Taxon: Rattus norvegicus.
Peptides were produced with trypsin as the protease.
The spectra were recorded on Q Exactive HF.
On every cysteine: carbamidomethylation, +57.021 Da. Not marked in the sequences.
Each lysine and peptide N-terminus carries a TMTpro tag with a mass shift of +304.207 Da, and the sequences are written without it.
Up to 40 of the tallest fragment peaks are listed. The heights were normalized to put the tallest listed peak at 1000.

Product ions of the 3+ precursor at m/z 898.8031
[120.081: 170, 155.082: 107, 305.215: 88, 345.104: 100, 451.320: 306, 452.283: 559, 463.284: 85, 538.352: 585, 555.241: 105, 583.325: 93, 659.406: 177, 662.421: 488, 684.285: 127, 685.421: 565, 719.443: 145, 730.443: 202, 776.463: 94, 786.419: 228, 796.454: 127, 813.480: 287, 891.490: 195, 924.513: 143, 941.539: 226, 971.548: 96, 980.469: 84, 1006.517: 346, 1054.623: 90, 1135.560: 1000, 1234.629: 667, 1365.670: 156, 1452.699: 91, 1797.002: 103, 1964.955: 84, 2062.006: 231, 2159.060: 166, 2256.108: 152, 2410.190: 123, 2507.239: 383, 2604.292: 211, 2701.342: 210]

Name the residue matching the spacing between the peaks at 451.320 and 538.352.
A residue mass of 87.032, that of serine (S), matches the observed gap of 87.032.

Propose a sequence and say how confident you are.
FPLGGDDEVMSSTLQQFSK, near certain, 99%

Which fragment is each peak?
[(451.320, "y1"), (538.352, "y2"), (685.421, "y3"), (813.480, "y4"), (941.539, "y5"), (1054.623, "y6"), (452.283, "b1"), (662.421, "b3"), (719.443, "b4"), (776.463, "b5"), (891.490, "b6"), (1006.517, "b7"), (1135.560, "b8"), (1234.629, "b9"), (1365.670, "b10"), (1452.699, "b11"), (796.454, "y4-NH3"), (924.513, "y5-NH3"), (345.104, "int(GGDD)"), (555.241, "int(PLGGDD)"), (120.081, "imm F"), (305.215, "cleaved tag")]

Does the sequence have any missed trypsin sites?
The peptide contains none.